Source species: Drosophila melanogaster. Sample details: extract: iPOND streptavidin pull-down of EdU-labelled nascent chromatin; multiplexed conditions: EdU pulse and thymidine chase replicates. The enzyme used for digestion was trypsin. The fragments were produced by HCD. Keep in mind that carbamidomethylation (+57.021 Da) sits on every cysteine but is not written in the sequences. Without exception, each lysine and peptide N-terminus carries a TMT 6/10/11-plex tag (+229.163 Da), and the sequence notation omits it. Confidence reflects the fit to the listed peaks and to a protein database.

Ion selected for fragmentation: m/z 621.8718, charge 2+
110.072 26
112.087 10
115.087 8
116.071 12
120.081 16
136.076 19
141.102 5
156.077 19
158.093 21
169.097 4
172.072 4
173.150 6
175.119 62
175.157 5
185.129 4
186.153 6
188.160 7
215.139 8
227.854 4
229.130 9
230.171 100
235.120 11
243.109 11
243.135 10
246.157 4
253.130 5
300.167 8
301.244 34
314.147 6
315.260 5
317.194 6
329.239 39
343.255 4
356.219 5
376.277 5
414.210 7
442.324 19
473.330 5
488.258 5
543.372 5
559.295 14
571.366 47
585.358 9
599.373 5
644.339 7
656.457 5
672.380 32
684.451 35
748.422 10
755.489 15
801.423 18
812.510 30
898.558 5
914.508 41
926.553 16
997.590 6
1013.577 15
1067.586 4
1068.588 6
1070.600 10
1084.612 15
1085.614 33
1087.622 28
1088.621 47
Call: VLLEQQQR (likely, 75%) or VLELQQQR (long shot, 25%)
Annotation for the leading candidate: 112.09 is imm(R-NH3), 158.09 is y1-NH3, 175.12 is y1, 230.17 is intact tag, 301.24 is a1, 329.24 is b1, 356.22 is int(LLE), 414.21 is y3-NH3, 442.32 is b2, 559.30 is y4, 656.46 is a4, 684.45 is b4, 801.42 is y6, 812.51 is b5, 914.51 is y7